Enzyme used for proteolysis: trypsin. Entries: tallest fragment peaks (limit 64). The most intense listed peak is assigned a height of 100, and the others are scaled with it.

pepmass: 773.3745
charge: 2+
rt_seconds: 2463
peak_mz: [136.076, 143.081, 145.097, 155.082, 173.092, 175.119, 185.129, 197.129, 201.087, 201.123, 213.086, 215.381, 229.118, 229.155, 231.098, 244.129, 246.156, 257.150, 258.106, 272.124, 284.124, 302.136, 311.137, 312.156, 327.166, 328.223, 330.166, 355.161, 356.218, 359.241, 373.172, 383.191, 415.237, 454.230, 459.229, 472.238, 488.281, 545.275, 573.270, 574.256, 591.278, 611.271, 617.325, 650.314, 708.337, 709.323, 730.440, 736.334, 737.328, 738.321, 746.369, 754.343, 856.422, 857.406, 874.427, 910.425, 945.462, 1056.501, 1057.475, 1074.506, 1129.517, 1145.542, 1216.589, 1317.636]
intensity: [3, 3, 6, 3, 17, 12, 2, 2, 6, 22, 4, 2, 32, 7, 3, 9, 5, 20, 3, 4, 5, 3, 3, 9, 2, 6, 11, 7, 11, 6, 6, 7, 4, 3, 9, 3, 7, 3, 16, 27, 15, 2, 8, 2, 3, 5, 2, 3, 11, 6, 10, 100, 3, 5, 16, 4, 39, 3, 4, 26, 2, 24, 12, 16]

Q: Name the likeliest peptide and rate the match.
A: VETAAEAQEEELAR (99%)

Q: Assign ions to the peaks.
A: 143.081: int AA | 145.097: int TA-CO | 155.082: int TA-H2O | 173.092: int TA | 175.119: y1 | 185.129: int LA | 201.087: int AE | 201.123: a2 | 213.086: int ET-H2O | 229.118: b2 | 231.098: int ET | 244.129: int TAA | 246.156: y2 | 258.106: int QE | 272.124: int AAE | 284.124: int ETA-H2O | 302.136: int ETA | 312.156: b3-H2O | 330.166: b3 | 359.241: y3 | 373.172: int ETAA | 383.191: b4-H2O | 454.230: b5-H2O | 472.238: b5 | 488.281: y4 | 573.270: y10 2+ | 617.325: y5 | 650.314: y12-H2O 2+ | 746.369: y6 | 856.422: y7-H2O | 857.406: y7-NH3 | 874.427: y7 | 945.462: y8 | 1056.501: y9-H2O | 1057.475: y9-NH3 | 1074.506: y9 | 1145.542: y10 | 1216.589: y11 | 1317.636: y12

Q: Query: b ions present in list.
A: b2, b3 and b5.

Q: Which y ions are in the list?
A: y1, y2, y3, y4, y5, y6, y7, y8, y9, y10, y11 and y12.